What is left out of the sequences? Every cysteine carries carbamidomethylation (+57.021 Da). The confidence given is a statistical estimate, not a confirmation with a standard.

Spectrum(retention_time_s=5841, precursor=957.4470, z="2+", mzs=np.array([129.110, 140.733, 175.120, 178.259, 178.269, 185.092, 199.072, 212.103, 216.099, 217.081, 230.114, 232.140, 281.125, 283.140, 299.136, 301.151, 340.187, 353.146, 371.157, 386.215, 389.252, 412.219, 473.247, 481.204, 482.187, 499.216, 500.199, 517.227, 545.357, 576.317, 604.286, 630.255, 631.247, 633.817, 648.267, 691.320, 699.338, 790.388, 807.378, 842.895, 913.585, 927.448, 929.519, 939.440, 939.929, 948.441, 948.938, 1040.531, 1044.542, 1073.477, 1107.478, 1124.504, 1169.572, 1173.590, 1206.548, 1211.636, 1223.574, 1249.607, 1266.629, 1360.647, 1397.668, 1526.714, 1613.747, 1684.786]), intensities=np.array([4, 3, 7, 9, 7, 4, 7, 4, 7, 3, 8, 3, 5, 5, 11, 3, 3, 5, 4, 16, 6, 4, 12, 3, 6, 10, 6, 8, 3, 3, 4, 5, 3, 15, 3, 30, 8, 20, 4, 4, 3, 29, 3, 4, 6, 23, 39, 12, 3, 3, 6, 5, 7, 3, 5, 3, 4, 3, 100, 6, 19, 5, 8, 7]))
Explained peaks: 175.120 (y1 +R), 232.140 (y2 +G), 386.215 (y4 +PG), 473.247 (y5 +S), 604.286 (y6 +M), 691.320 (y7 +S), 790.388 (y8 +V), 927.448 (y9 +H), 1040.531 (y10 +L), 1169.572 (y11 +E), 1266.629 (y12 +P), 633.817 (y12 2+), 1397.668 (y13 +M), 699.338 (y13 2+), 1526.714 (y14 +E), 1613.747 (y15 +S), 807.378 (y15 2+), 1684.786 (y16 +A), 842.895 (y16 2+), 230.114 (b2 +QT), 301.151 (b3 +A), 517.227 (b5 +SE), 648.267 (b6 +M), 1124.504 (b10), 1223.574 (b11 +V), 1249.607 (y12-NH3), 212.103 (b2-H2O), 283.140 (b3-H2O), 371.157 (b4-NH3), 499.216 (b5-H2O), 500.199 (b5-NH3), 630.255 (b6-H2O), 1107.478 (b10-NH3), 1206.548 (b11-NH3), 948.441 (p-H2O 2+), 948.938 (p-NH3 2+), 185.092 (internal SP), 199.072 (internal SE-H2O), 217.081 (internal SE), 299.136 (internal SPGG), 340.187 (internal PEL), 576.317 (internal PELHV)
Proposed peptide: QTASEMPELHVSMSPGGR 99%
Modified residues: none | Monoisotopic mass: 1912.8771 Da | Error: +1.2 ppm | Backbone bonds with an ion: 15 of 17 | Order not shown by the fragments: Q1-T2, P15-G16

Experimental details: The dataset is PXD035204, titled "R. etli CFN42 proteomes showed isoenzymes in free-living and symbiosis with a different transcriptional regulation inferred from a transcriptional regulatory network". The sample comes from Rhizobium etli CFN 42. Sample conditions: strain: CFN42; material: free-living cells; setting: free-living culture; time: 6 h growth; medium: minimal medium with ammonium chloride and succinate. Protease for the digest: trypsin. Acquisition: HCD on LTQ.